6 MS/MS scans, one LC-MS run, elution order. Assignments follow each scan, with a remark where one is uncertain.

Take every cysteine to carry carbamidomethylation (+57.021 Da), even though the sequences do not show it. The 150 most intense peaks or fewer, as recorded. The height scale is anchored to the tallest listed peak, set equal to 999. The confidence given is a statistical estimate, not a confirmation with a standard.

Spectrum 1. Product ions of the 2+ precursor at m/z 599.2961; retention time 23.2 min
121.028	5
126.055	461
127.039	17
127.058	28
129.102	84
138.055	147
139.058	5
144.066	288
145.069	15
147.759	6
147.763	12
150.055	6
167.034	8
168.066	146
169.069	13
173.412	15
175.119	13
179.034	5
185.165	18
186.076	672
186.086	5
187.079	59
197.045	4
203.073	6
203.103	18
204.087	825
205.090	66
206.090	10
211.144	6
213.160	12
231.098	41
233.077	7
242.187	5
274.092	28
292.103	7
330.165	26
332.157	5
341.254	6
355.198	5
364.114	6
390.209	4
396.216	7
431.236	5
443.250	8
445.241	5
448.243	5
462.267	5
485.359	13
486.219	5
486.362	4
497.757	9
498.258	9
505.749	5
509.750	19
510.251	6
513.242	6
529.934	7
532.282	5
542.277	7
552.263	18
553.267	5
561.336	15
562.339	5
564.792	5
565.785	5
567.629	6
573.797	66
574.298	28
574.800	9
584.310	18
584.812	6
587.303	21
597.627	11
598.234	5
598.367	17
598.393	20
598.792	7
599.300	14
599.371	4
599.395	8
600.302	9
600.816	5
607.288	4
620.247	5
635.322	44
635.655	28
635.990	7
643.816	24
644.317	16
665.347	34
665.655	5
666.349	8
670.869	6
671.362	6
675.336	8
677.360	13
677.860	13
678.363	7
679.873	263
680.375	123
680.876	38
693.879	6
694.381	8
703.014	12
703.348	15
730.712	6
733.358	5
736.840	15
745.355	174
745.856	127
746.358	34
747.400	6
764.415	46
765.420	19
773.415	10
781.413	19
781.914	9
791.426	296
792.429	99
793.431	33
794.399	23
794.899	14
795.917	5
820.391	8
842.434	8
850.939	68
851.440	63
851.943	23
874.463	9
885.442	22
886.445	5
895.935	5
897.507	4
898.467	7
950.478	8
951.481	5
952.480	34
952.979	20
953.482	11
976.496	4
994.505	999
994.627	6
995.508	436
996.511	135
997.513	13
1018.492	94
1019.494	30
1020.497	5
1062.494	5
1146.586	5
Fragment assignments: y1+ +R at 175.119; y3+ +S[+203.0794]S at 552.263; y4+ +I at 665.347; y5+ +V at 764.415; y5-NH3+ at 747.400; prec++ at 599.300; y3+ iso1 at 553.267; y4+ iso1 at 666.349; y5+ iso1 at 765.420
Peptide: T[+203.0794]EVIS[+203.0794]SR (0.20); or T[+203.0794]EVISS[+203.0794]R (0.15); or another sequence or form (0.65)

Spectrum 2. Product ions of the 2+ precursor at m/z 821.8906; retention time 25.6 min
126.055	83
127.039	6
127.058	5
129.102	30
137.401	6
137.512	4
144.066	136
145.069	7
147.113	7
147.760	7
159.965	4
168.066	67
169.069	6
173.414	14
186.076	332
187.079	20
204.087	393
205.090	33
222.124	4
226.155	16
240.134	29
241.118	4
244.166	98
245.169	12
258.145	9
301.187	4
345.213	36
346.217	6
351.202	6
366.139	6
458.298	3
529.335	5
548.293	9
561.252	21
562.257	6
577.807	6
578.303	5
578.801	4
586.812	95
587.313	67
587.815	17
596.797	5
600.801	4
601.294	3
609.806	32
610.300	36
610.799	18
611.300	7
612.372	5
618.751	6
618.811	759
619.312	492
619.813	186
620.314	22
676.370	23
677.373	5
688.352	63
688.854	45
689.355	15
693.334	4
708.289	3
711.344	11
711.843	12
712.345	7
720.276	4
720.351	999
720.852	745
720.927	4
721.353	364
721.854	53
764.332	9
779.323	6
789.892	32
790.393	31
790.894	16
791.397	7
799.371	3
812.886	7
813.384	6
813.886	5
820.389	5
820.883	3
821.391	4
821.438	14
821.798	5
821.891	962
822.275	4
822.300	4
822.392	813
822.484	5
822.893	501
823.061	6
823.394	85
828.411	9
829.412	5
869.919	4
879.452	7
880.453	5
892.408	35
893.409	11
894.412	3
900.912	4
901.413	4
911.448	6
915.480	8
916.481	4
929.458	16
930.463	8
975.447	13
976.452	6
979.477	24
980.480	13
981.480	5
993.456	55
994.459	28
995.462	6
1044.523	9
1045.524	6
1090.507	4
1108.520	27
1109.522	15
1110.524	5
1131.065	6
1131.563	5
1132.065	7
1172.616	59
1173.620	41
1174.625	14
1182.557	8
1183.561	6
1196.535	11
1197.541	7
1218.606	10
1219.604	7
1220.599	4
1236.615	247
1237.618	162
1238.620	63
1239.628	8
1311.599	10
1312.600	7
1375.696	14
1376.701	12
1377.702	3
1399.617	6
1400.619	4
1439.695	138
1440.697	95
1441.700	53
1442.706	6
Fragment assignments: none made
Peptide: no peptide assigned

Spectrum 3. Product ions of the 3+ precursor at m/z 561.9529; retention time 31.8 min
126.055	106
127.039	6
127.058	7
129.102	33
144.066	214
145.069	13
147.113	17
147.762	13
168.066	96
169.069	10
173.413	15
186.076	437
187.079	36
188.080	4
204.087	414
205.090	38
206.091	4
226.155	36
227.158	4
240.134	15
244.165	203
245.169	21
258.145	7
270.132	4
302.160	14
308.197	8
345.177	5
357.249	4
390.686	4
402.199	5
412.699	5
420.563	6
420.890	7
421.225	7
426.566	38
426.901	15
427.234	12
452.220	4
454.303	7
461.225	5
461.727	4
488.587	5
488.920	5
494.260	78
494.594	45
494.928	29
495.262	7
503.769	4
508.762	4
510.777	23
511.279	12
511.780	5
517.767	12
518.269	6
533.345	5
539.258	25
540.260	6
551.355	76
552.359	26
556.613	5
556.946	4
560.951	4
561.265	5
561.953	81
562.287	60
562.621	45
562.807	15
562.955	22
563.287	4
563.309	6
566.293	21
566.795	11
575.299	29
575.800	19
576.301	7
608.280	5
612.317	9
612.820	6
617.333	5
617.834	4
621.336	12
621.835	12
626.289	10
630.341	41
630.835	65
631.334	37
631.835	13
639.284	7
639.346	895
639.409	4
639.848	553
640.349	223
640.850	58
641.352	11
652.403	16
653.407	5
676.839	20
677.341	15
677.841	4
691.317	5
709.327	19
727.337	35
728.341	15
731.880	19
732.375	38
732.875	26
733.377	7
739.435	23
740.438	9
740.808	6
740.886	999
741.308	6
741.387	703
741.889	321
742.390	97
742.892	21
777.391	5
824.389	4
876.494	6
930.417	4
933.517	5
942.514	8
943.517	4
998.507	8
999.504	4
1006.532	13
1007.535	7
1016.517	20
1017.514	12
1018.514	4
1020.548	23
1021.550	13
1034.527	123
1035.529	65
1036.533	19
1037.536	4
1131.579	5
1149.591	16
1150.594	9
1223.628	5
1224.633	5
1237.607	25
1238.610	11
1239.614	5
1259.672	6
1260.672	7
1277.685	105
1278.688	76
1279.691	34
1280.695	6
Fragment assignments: y1+ +K at 147.113; y2+ +P at 244.165; y3+ +L at 357.249; y4+ +P at 454.303; y5+ +P at 551.355; b2+ +KE at 258.145; b3+ +S at 345.177; b4+ +G at 402.199; b5+ +H at 539.258; b5++ at 270.132; y1-H2O+ at 129.102; y2-H2O+ at 226.155; b2-H2O+ at 240.134; prec+++ at 561.953; y2-H2O+ iso1 at 227.158; y2+ iso1 at 245.169; b5+ iso1 at 540.260; y5+ iso1 at 552.359; prec+++ iso1 at 562.287; prec+++ iso2 at 562.621; prec+++ iso3 at 562.955
Peptide: KESGHS[+203.0794]T[+203.0794]PPLPK (0.20); or KES[+203.0794]GHS[+203.0794]TPPLPK (0.15); or another sequence or form (0.65)

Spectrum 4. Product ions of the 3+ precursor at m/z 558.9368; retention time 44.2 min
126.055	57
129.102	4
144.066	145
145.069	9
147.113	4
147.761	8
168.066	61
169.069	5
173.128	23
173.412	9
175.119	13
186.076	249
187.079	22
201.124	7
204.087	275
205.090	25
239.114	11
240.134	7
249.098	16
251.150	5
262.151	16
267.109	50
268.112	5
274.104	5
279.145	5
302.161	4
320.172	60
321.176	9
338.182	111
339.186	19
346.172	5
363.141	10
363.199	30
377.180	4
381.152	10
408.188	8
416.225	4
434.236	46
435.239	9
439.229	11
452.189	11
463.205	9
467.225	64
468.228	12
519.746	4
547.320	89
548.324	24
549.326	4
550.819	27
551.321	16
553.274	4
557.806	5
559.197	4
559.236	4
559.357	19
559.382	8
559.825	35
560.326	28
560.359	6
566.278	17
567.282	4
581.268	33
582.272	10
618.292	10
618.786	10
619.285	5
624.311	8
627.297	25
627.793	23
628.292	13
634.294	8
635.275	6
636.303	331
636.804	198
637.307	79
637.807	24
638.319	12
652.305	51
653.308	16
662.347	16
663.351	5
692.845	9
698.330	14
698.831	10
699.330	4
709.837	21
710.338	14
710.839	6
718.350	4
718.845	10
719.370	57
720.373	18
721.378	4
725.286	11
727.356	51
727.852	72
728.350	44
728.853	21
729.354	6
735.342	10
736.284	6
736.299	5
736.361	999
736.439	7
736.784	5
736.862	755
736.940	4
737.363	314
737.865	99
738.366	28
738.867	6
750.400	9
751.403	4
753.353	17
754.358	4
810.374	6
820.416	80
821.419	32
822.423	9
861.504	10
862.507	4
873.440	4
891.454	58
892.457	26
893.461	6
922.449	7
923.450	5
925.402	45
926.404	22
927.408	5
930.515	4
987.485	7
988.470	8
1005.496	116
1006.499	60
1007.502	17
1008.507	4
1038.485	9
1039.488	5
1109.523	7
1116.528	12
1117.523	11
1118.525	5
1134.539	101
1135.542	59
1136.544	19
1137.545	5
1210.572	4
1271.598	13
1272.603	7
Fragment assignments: none made
Peptide: no confident match

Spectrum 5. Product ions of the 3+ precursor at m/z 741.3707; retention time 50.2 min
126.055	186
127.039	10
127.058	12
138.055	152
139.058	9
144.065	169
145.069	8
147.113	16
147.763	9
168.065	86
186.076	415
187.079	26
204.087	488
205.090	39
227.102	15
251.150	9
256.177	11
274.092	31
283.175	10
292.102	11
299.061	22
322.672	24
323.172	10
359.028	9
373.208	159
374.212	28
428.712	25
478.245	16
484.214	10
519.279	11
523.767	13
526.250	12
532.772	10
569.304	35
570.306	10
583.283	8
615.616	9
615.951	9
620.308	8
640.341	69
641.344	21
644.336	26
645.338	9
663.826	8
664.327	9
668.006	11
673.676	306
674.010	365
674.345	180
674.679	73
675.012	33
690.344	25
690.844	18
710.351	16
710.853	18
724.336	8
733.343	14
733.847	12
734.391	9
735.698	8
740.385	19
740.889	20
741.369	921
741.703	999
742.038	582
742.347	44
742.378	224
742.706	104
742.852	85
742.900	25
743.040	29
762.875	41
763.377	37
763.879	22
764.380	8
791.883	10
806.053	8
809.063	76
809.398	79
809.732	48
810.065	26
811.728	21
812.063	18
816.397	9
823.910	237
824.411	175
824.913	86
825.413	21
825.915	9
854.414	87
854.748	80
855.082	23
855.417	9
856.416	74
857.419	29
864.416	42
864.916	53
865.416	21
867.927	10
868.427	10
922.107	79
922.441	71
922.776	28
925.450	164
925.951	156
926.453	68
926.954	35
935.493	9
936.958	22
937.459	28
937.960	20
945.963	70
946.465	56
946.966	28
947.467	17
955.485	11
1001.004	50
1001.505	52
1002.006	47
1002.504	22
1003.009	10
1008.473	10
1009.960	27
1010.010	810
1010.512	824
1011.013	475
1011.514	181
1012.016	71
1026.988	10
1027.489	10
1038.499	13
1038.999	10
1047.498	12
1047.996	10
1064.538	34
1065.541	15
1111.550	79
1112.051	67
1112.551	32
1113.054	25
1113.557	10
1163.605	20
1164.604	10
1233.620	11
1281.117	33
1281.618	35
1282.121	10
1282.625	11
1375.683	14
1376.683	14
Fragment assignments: none made
Peptide: no peptide assigned

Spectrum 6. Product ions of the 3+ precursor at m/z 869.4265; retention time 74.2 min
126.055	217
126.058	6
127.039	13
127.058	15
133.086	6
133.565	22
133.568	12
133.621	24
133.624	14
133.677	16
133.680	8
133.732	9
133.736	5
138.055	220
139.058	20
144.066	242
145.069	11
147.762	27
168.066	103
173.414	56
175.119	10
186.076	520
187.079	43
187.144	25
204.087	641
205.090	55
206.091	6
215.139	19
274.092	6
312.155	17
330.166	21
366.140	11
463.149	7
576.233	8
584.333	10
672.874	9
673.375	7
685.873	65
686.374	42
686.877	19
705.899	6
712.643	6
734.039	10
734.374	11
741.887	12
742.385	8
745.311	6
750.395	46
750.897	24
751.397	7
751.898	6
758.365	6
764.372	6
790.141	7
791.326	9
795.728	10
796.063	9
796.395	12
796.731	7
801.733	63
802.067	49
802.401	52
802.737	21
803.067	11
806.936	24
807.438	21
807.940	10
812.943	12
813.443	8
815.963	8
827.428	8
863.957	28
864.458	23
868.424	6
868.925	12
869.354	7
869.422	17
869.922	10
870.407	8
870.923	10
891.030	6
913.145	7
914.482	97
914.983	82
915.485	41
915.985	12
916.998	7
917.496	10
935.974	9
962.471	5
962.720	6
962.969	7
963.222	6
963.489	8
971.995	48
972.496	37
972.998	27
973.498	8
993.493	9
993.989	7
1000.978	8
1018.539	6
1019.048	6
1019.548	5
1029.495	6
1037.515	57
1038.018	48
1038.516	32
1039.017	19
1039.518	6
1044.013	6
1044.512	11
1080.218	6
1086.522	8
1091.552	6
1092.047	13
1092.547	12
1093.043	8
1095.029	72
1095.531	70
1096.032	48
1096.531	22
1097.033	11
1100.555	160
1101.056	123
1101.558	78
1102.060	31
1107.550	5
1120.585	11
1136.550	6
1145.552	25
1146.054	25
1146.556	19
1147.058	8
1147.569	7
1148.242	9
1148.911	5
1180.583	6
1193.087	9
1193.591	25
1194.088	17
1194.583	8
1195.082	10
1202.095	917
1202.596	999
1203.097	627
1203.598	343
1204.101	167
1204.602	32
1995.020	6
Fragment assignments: y1+ +R at 175.119; y10++ at 685.873; y11++ +E at 750.395; y12++ +L at 806.936; y13++ +N at 863.957; y14++ +T at 914.482; y15++ +D at 971.995; y16++ +M at 1037.515; y17++ +D at 1095.029; y11-NH3++ at 741.887; y15-NH3++ at 963.489; y17-NH3++ at 1086.522; prec+++ at 869.422; y10++ iso1 at 686.374; y10++ iso2 at 686.877; y11-NH3++ iso1 at 742.385; y11++ iso1 at 750.897; y11++ iso2 at 751.397; y11++ iso3 at 751.898; y12++ iso1 at 807.438; y12++ iso2 at 807.940; y13++ iso1 at 864.458; y14++ iso1 at 914.983; y14++ iso2 at 915.485; y14++ iso3 at 915.985; y15++ iso1 at 972.496; y15++ iso2 at 972.998; y15++ iso3 at 973.498; y16++ iso1 at 1038.018; y16++ iso2 at 1038.516; y16++ iso3 at 1039.017; y17++ iso1 at 1095.531; y17++ iso2 at 1096.032; y17++ iso3 at 1096.531
Peptide: IT[+203.0794]DMDTNLEPVT[+203.0794]RSPQNLR (0.15); or IT[+203.0794]DMDTNLEPVTRS[+203.0794]PQNLR (0.10); or IT[+203.0794]DMDTNLEPVTRSPQN[+203.0794]LR (0.10); or another sequence or form (0.65)

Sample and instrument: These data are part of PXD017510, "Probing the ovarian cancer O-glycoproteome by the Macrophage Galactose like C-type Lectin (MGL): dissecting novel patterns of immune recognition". The biological material was derived from Homo sapiens. The study probes the ovarian cancer O-glycoproteome for Tn-carrying glycopeptides that bind the dendritic cell lectin MGL, using lectin weak affinity chromatography with MGL or VVA on glycoengineered ovarian cancer cells (COSMC knockout SimpleCells) and tumor tissues. These runs are VVA-enriched glycopeptides from total cell lysate or secretome of two ovarian cancer cell lines. The sample: strain: OVCAR-3; material: total cell lysate; genotype: COSMC knockout (SimpleCell); medium: RPMI 1640 with 10% fetal calf serum; health: ovarian cancer; extract: VVA lectin weak affinity chromatography Tn-glycopeptide enrichment. Protein cleavage by trypsin. For these measurements the instrument was Orbitrap Fusion and fragmentation was done by HCD.